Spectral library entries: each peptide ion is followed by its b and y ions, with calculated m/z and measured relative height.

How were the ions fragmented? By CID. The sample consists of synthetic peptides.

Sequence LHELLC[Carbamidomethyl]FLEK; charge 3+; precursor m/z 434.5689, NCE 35
147.113 5 y1
195.123 1 y3 2+
247.142 1 b4 2+
251.150 3 b2
268.658 13 y4 2+
276.155 9 y2
303.684 32 b5 2+
348.673 54 y5 2+
380.193 2 b3
383.699 65 b6 2+
389.239 32 y3
405.215 7 y6 2+
457.234 23 b7 2+
461.757 1 y7 2+
493.277 36 b4
513.776 8 b8 2+
526.278 1 y8 2+
536.308 100 y4
578.297 24 b9 2+
594.808 1 y9 2+
606.361 35 b5
696.339 63 y5
766.392 9 b6
809.423 1 y6
913.460 2 b7
1026.544 1 b8

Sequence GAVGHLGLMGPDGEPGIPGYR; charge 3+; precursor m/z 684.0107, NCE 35
228.134 1 b3
246.632 2 y4 2+
268.153 3 b6 2+
285.156 1 b4
296.664 1 b7 2+
303.174 1 y5 2+
338.182 1 y2
353.206 1 b8 2+
380.211 53 y7 2+
395.204 3 y3
418.726 1 b9 2+
422.215 1 b5
444.732 1 y8 2+
447.237 1 b10 2+
473.243 1 y9 2+
492.257 61 y4
535.299 3 b6
553.277 8 b12 2+
579.283 9 y11 2+
581.787 7 b13 2+
592.320 2 b7
605.341 3 y5
607.794 19 y12 2+
646.309 100 b14 2+
662.362 9 y6
673.314 3 y13 2+
694.835 1 b15 2+
705.404 4 b8
723.346 4 b16 2+
729.856 2 y14 2+
758.367 3 y15 2+
759.415 90 y7
779.888 55 b17 2+
814.909 1 y16 2+
828.414 1 b18 2+
836.445 12 b9
883.438 1 y17 2+
888.457 3 y8
893.466 7 b10
911.949 2 y18 2+
938.457 1 b20 2+
945.479 4 y9
961.483 1 y19 2+
990.519 1 b11
1060.506 1 y10
1105.546 2 b12
1157.559 1 y11
1162.567 2 b13
1214.580 1 y12
1291.610 27 b14
1388.663 1 b15
1445.684 1 b16
1558.768 2 b17

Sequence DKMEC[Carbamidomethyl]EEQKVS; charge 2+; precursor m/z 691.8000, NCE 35
205.118 1 y2
244.129 2 b2
295.661 1 y5 2+
333.213 2 y3
360.182 1 y6 2+
375.170 2 b3
397.146 1 b6 2+
440.197 1 y7 2+
461.272 3 y4
461.668 3 b7 2+
504.212 5 b4
570.239 1 y9 2+
589.744 15 b9 2+
590.314 15 y5
634.286 21 y10 2+
639.279 100 b10 2+
664.243 9 b5
719.357 1 y6
793.286 5 b6
879.388 7 y7
922.328 9 b7
1008.430 5 y8
1050.387 16 b8
1139.471 10 y9
1178.482 10 b9
1277.550 1 b10

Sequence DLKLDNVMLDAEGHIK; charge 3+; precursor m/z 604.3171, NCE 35
199.132 1 y3 2+
229.118 5 b2
260.197 5 y2
292.164 1 y5 2+
293.166 1 b5 2+
327.682 8 y6 2+
350.187 1 b6 2+
357.213 3 b3
385.196 5 y7 2+
397.256 3 y3
399.721 7 b7 2+
441.738 17 y8 2+
454.277 24 y4
465.242 8 b8 2+
470.297 5 b4
507.258 24 y9 2+
521.784 7 b9 2+
556.792 4 y10 2+
579.297 8 b10 2+
583.320 27 y5
585.324 11 b5
613.814 5 y11 2+
614.816 3 b11 2+
654.357 33 y6
671.327 11 y12 2+
679.337 2 b12 2+
699.367 24 b6
727.869 40 y13 2+
769.384 100 y7
776.377 21 b14 2+
791.917 35 y14 2+
798.436 72 b7
832.919 24 b15 2+
848.459 1 y15 2+
882.468 72 y8
929.476 38 b8
1013.508 19 y9
1042.560 4 b9
1112.577 1 y10
1157.587 3 b10
1226.620 1 y11
1228.624 1 b11
1357.667 1 b12
1414.688 1 b13
1454.731 1 y13

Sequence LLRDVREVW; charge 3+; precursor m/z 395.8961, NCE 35
295.158 1 y4 2+
377.240 6 b6 2+
383.277 1 b3
433.208 1 y3
491.296 100 b8 2+
498.303 85 b4
536.799 69 y8 2+
589.309 7 y4
597.372 1 b5
688.378 2 y5
753.473 1 b6
803.405 1 y6
882.516 1 b7

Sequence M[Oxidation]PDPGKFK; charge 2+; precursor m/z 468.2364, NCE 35
147.113 2 y1
240.152 1 y4 2+
245.095 20 b2
288.679 4 y5 2+
294.181 10 y2
346.192 2 y6 2+
360.122 62 b3
394.719 5 y7 2+
395.184 5 b7 2+
422.276 2 y3
457.175 5 b4
479.298 1 y4
514.197 1 b5
576.350 100 y5
642.292 5 b6
691.377 20 y6
788.430 7 y7
789.360 8 b7